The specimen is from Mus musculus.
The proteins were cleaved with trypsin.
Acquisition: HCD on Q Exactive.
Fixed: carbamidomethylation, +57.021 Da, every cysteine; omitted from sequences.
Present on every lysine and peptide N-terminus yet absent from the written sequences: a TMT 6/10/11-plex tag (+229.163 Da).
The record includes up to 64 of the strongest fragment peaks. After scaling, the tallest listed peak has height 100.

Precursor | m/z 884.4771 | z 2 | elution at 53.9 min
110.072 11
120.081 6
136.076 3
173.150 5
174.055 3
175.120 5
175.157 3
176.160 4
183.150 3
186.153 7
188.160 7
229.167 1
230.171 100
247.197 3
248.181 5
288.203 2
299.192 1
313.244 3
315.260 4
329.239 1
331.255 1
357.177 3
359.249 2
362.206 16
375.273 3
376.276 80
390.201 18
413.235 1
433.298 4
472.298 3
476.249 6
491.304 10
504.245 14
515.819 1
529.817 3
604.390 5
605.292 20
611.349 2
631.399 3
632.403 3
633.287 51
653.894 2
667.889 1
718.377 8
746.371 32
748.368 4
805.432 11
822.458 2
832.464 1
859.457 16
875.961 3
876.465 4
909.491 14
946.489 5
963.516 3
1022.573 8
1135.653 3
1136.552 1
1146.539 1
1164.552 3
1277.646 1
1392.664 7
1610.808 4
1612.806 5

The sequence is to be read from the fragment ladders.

With a charge of 2+, the precursor at m/z 884.4771 amounts to 1766.940 Da as a neutral molecule.

y series read C-terminus first; origin at water plus a proton (19.018):
y1 376.276: +357.258 = K(+229.16)
y2 491.304: +115.028 = D
y3 604.390: +113.086 = L/I
y 822.458: +218.068 = a gap that could be A + M(+15.99), or M + S
y 909.491: +87.033 = S
y 1022.573: +113.082 = L/I
y 1135.653: +113.080 = L/I
Gap from the last y ion to MH+: 632.29 = a gap that this step does not resolve

The b ions, taken from the N-terminus, build up from a proton (1.007):
b1 390.201: +389.194 = C(+57.02) with the terminal +229.16
b2 504.245: +114.044 = N
b3 633.287: +129.042 = E
b4 746.371: +113.084 = L/I
b5 859.457: +113.086 = L/I
b6 946.489: +87.032 = S
b 1164.552: +218.063 = a gap that could be A + M(+15.99), or M + S
b 1277.646: +113.094 = L/I
b 1392.664: +115.018 = D
End of the b ladder to MH+ - H2O: 357.27 = K(+229.16)

These singly charged ions give only part of the sequence: CNELLS[gap 218.063]LDK. L stands for leucine or isoleucine, which have the same mass.

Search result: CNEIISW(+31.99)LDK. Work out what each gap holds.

The gap of 218.063 is W(+31.99), calculated 218.069.
Its calculated mass is 1766.928 Da, and the precursor gives 1766.940.

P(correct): 0.90
Annotated peaks: 376.276 is y1; 491.304 is y2; 604.390 is y3; 822.458 is y4; 909.491 is y5; 1022.573 is y6; 1135.653 is y7; 390.201 is b1; 504.245 is b2; 633.287 is b3; 746.371 is b4; 859.457 is b5; 946.489 is b6; 1164.552 is b7; 1277.646 is b8; 1392.664 is b9; 359.249 is y1-17; 805.432 is y4-17; 1146.539 is b7-18; 362.206 is a1; 476.249 is a2; 605.292 is a3; 718.377 is a4; 875.961 is precursor-17^2+; 357.177 is NEI internal; 230.171 is whole tag; 876.465 is precursor-17^2+ M+1